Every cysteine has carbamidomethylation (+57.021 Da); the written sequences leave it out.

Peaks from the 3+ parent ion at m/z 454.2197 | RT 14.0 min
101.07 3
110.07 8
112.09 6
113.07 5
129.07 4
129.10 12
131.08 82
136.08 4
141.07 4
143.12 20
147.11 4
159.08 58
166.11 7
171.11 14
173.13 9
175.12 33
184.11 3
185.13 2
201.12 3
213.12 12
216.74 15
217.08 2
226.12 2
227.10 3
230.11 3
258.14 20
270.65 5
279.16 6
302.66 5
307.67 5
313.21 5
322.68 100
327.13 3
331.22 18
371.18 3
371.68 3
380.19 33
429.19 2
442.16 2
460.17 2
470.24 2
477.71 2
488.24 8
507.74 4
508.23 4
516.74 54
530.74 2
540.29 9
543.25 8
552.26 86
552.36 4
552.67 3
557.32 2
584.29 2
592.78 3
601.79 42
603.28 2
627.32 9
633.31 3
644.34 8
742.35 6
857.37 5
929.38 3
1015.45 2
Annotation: 101.07 -> AG-CO internal, 112.09 -> imm R-NH3, 129.07 -> AG internal, 131.08 -> a2, 141.07 -> b2-H2O, 143.12 -> AV-CO internal, 159.08 -> b2, 166.11 -> y2^2, 171.11 -> AV internal, 175.12 -> y1, 217.08 -> TD internal, 227.10 -> PE internal, 230.11 -> AGT internal, 258.14 -> b3, 270.65 -> y4-NH3^2, 279.16 -> y4^2, 313.21 -> y2-H2O, 322.68 -> y5^2, 331.22 -> y2, 371.18 -> y6-H2O^2, 371.68 -> y6-NH3^2, 380.19 -> y6^2, 429.19 -> y7-NH3^2, 470.24 -> SPER internal, 507.74 -> y9-H2O^2, 508.23 -> y9-NH3^2, 516.74 -> y9^2, 540.29 -> y4-NH3, 543.25 -> y10-H2O^2, 552.26 -> y10^2, 557.32 -> y4, 592.78 -> y11-H2O^2, 601.79 -> y11^2, 627.32 -> y5-NH3, 644.34 -> y5, 742.35 -> y6-NH3, 857.37 -> y7-NH3, 1015.45 -> y9-NH3
Plausible peptides:
- SAVAGTDDSPERR (confident)
Modified residues: none | Error: -0.4 ppm | Explained intensity: 84% | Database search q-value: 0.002 | Protein: Lamino associated polypeptide 2 emerin (EmuJ_000759500, A0A068Y5H0) | Species: Echinococcus multilocularis | Measured neutral mass: 1359.637 Da | Specificity: one end was not made by the enzyme | Order not shown by the fragments: S1-A2, G5-D7, P10-E11

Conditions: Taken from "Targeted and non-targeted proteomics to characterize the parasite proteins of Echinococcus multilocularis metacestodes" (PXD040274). Species: Echinococcus multilocularis. Recorded for this sample: material: metacestode vesicle tissue; method: nanoLC C18, Q Exactive, data-dependent label-free. The protease here was trypsin. Method used for fragmentation: HCD.